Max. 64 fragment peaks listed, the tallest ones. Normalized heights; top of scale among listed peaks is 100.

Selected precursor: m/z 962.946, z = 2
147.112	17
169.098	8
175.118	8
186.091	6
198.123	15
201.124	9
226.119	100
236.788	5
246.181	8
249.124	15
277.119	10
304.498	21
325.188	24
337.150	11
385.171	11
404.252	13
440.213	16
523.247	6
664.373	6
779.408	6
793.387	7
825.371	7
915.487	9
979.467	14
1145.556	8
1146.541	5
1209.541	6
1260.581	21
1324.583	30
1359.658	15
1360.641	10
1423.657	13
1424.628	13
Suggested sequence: FEPQVDTEAEDM(ox)ISAVK
Est. probability: 0.99
Modifications: oxidation on M12
Molecular formula: C82H129N19O32S
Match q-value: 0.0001
Protein match: Tyrosine-protein kinase BAZ1B (BAZ1B, Q9UIG0)
Neutral mass: 1923.877 Da
Fragment assignments:
m/z 147.112: y1
m/z 246.181: y2
m/z 249.124: a2
m/z 277.119: b2
m/z 325.188: int(PQV)
m/z 404.252: y4
m/z 440.213: int(PQVD)
m/z 664.373: y6
m/z 779.408: y7
m/z 979.467: y9
m/z 1324.583: y12
m/z 1359.658: y13-CH4SO
m/z 1423.657: y13

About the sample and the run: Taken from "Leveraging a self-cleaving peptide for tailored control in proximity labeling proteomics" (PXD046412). The sample originates from Homo sapiens. Sample details: material: cells; extract: streptavidin pull-down of biotinylated proteins. Proteins were digested with trypsin. Spectra from Q Exactive HF. The software merged each recognised isotope cluster into one peak at charge 1.